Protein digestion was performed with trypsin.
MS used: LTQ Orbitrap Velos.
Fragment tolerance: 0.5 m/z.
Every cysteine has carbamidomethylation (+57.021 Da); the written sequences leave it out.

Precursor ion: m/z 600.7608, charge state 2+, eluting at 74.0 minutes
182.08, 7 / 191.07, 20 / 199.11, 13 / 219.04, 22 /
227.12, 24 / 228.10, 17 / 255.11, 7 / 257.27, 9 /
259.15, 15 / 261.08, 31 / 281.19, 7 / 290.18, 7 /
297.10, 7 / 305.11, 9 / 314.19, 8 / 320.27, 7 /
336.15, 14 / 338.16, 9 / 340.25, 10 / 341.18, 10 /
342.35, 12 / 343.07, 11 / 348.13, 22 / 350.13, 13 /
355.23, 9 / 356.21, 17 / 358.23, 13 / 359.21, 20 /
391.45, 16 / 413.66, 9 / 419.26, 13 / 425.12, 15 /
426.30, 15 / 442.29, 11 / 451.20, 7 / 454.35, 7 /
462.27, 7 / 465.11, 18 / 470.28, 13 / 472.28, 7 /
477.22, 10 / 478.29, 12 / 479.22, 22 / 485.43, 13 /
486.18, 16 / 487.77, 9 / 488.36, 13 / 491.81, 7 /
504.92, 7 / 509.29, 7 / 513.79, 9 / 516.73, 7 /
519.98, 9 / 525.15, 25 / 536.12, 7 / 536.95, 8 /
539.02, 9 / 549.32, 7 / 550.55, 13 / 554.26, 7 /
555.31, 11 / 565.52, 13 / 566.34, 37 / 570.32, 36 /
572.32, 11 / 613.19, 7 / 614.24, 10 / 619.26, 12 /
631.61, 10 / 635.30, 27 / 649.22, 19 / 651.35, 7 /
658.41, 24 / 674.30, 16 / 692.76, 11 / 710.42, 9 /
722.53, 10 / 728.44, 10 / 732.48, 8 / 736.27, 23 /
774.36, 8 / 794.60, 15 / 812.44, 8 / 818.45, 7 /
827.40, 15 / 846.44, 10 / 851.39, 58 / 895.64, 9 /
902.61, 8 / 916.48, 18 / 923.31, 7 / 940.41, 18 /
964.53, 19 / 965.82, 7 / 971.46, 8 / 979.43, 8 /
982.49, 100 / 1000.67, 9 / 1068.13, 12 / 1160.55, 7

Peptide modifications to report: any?
The answer is no.

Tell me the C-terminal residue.
The residue is lysine (K).

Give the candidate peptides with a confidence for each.
SMMDTTCLGGK [99%]

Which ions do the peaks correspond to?
191.07 is a2 | 219.04 is b2 | 261.08 is y3 | 350.13 is b3 | 356.21 is y4-18 | 426.30 is y8^2+ | 465.11 is b4 | 491.81 is y9^2+ | 566.34 is b5 | 635.30 is y6 | 649.22 is b6-18 | 736.27 is y7 | 827.40 is b7 | 851.39 is y8 | 940.41 is b8 | 979.43 is b9-18 | 982.49 is y9

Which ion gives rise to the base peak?
The annotation at m/z 982.49 is y9, which stands for the last 9 residues (MDTTCLGGK), charge 1+.